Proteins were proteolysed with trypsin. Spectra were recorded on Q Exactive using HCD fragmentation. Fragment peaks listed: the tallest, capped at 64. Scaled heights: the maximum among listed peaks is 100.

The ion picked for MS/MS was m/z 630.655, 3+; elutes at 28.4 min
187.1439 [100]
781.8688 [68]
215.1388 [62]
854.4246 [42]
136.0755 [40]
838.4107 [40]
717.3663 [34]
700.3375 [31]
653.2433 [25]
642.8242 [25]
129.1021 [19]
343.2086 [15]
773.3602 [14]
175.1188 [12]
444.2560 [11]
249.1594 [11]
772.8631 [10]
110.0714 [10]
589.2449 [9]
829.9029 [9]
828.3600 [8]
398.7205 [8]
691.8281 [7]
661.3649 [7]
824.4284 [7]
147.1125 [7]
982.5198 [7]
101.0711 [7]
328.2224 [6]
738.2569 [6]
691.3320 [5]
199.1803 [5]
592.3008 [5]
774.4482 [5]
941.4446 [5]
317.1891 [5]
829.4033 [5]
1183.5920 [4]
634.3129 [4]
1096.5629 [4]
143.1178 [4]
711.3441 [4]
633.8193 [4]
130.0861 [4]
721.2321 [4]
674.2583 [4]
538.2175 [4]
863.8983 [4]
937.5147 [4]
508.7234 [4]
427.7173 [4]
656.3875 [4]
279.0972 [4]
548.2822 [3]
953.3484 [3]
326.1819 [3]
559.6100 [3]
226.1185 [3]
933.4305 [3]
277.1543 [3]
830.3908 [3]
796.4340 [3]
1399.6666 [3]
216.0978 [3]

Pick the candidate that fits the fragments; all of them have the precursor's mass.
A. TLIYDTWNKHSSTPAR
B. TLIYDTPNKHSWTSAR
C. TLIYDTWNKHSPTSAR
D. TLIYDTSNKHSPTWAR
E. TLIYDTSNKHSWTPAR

The answer is E, TLIYDTSNKHSWTPAR. Series b and y, matched ions: 12 for A, 10 for B, 10 for C, 15 for D and 17 for E.

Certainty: very strong
Fragment matches:
m/z 110.0714: imm H
m/z 136.0755: imm Y
m/z 175.1188: y1
m/z 187.1439: a2
m/z 215.1388: b2
m/z 249.1594: internal IY-CO
m/z 277.1543: internal IY
m/z 279.0972: internal YD
m/z 326.1819: y3-NH3
m/z 328.2224: b3
m/z 343.2086: y3
m/z 427.7173: y7 2+
m/z 444.2560: y4
m/z 592.3008: y10 2+
m/z 633.8193: y11-H2O 2+
m/z 634.3129: y11-NH3 2+
m/z 642.8242: y11 2+
m/z 691.3320: y12-H2O 2+
m/z 691.8281: y12-NH3 2+
m/z 700.3375: y12 2+
m/z 717.3663: y6
m/z 772.8631: y13-H2O 2+
m/z 773.3602: y13-NH3 2+
m/z 781.8688: y13 2+
m/z 829.4033: y14-H2O 2+
m/z 829.9029: y14-NH3 2+
m/z 838.4107: y14 2+
m/z 854.4246: y7
m/z 982.5198: y8
m/z 1096.5629: y9
m/z 1183.5920: y10
m/z 1399.6666: y12